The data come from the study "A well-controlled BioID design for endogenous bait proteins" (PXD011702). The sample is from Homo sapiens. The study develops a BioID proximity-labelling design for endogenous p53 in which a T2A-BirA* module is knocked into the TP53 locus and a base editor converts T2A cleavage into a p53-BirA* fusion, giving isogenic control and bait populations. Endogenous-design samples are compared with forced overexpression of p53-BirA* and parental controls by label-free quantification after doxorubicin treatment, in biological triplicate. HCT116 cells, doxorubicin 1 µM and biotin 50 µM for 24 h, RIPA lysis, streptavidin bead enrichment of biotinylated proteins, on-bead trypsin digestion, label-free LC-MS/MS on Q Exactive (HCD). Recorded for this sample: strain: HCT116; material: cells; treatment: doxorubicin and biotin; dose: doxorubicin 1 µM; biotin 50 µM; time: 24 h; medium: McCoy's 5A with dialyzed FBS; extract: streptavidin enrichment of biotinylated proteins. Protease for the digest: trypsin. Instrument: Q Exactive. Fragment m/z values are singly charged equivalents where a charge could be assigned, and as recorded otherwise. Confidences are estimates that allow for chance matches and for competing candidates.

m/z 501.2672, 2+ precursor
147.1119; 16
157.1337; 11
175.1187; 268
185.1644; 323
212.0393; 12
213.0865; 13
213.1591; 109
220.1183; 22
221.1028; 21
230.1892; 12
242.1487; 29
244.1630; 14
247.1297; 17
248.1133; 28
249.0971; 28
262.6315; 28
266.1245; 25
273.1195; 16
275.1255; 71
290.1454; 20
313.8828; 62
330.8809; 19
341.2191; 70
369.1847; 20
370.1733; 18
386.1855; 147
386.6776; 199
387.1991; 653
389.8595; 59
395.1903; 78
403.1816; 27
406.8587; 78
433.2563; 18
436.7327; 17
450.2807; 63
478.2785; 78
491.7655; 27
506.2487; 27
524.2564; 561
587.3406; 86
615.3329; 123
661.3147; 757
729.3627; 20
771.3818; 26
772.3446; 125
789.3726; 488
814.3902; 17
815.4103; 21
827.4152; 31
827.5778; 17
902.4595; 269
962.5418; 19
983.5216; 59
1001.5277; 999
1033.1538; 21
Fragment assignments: 175.1187 [y1+]; 290.1454 [y2+]; 387.1991 [y3+]; 524.2564 [y4+]; 262.6315 [y4++]; 661.3147 [y5+]; 789.3726 [y6+]; 395.1903 [y6++]; 902.4595 [y7+]; 213.1591 [b2+]; 341.2191 [b3+]; 478.2785 [b4+]; 615.3329 [b5+]; 827.4152 [b7+]; 273.1195 [y2-NH3+]; 369.1847 [y3-H2O+]; 370.1733 [y3-NH3+]; 506.2487 [y4-H2O+]; 772.3446 [y6-NH3+]; 386.1855 [y6-H2O++]; 386.6776 [y6-NH3++]; 185.1644 [a2+]; 450.2807 [a4+]; 587.3406 [a5+]; 1001.5277 [precursor+]; 213.0865 [PD internal]; 242.1487 [IQ internal]; 247.1297 [HH-CO internal]; 266.1245 [QH internal]; 275.1255 [HH internal]; 403.1816 [QHH internal]
Ranked matches:
#1 VIQHHPDR, almost certain, 99%
Share of listed intensity explained: 90%
Bond coverage: 7 of 7
Protein match: THO complex subunit 7 (THOC7, Q6I9Y2)
Organism: Homo sapiens
Residues the ladder does not order: none